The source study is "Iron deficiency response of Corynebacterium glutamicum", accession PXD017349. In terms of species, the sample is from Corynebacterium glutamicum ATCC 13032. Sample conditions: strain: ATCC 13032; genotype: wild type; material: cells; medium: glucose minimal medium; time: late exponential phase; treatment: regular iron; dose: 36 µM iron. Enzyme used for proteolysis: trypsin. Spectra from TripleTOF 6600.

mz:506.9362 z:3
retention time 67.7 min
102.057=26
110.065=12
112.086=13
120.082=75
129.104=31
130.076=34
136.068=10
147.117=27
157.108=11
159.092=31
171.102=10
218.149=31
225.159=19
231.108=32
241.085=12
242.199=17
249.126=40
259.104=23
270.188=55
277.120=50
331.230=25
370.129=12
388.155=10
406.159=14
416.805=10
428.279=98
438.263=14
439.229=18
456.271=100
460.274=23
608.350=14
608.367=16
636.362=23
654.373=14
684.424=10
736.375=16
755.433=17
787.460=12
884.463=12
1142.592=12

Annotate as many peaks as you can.
218.149 = y2 +AK, 331.230 = y3 +L, 460.274 = y4 +E, 736.375 = y6 +EF, 270.188 = b2 +RL, 456.271 = b3 +W, 654.373 = b5 +PT, 438.263 = b3-H2O, 636.362 = b5-H2O, 242.199 = a2, 428.279 = a3, 406.159 = internal EEF, 112.086 = immonium R-NH3, 120.082 = immonium F, 159.092 = immonium W

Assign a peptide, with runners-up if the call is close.
RLWPTEEFELAK
Estimated confidence: secure

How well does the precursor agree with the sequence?
Expected m/z 506.9366; deviation -0.7 ppm.

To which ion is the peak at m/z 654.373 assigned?
The identity of the m/z 654.373 peak is b5: the first 5 residues (RLWPT), charge 1+.

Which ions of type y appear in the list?
y2, y3, y4 and y6.